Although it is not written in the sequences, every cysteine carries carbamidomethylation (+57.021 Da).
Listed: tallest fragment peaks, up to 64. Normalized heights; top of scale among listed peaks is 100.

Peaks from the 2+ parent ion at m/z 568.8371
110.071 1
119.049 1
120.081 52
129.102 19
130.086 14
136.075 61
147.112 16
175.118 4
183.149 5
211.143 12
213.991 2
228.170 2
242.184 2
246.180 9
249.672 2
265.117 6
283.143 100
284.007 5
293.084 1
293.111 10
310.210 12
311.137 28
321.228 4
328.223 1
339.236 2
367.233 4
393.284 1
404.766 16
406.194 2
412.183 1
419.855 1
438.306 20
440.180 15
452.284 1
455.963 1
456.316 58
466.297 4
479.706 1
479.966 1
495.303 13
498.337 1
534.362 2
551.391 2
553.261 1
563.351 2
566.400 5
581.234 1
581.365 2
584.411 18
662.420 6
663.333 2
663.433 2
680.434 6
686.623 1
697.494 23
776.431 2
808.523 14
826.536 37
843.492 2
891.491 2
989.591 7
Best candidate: FYEIKPLVK - 99%
PTMs: none
Calculated mass: 1135.6641 Da
Error: -3.9 ppm
Matched intensity: 89%
Protein's organism: Homo sapiens
Observed mass: 1135.660 Da
Ion assignments:
120.081,imm. F
129.102,y1-H2O
130.086,y1-NH3
136.075,imm. Y
147.112,y1
183.149,int PL-CO
211.143,int PL
228.170,y2-H2O
242.184,int IK
246.180,y2
265.117,int YE-CO
283.143,a2
293.111,int YE
310.210,int PLV
311.137,b2
339.236,int IKP
404.766,y7-H2O++
406.194,int YEI
412.183,a3
438.306,y4-H2O
440.180,b3
456.316,y4
495.303,y8++
553.261,b4
584.411,y5
697.494,y6
808.523,y7-H2O
826.536,y7
891.491,b7
989.591,y8

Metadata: The sample is from Homo sapiens. The fragmentation method was HCD.